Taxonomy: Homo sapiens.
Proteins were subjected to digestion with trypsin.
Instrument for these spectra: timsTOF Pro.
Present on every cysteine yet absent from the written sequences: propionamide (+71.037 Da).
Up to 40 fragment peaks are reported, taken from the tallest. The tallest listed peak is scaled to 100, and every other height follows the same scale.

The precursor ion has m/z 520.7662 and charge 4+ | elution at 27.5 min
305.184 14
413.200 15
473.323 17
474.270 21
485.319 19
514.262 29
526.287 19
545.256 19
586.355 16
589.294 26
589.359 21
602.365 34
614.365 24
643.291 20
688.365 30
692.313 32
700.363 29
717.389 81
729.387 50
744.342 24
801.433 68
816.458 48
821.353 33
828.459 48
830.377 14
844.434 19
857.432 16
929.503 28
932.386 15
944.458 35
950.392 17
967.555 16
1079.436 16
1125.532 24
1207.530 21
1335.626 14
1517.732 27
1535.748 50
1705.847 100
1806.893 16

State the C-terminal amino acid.
Lysine (K).

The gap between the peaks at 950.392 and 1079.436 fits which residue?
With a residue mass of 129.043, glutamate (E) matches the gap of 129.044.

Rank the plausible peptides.
VSSTGLSLKKEEEEEEASK 99%

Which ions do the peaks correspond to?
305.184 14 y3
413.200 15 none
473.323 17 none
474.270 21 none
485.319 19 none
514.262 29 none
526.287 19 none
545.256 19 y5-H2O
586.355 16 none
589.294 26 none
589.359 21 none
602.365 34 none
614.365 24 none
643.291 20 none
688.365 30 none
692.313 32 y6
700.363 29 none
717.389 81 none
729.387 50 none
744.342 24 none
801.433 68 none
816.458 48 none
821.353 33 y7
828.459 48 none
830.377 14 none
844.434 19 none
857.432 16 none
929.503 28 none
932.386 15 y8-H2O
944.458 35 none
950.392 17 y8
967.555 16 none
1079.436 16 y9
1125.532 24 none
1207.530 21 y10
1335.626 14 y11
1517.732 27 y13-H2O
1535.748 50 y13
1705.847 100 y15
1806.893 16 y16

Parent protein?
Alpha-internexin (INA, Q16352), residues 439 to 457.

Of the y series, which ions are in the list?
y3, y6, y7, y8, y9, y10, y11, y13, y15 and y16.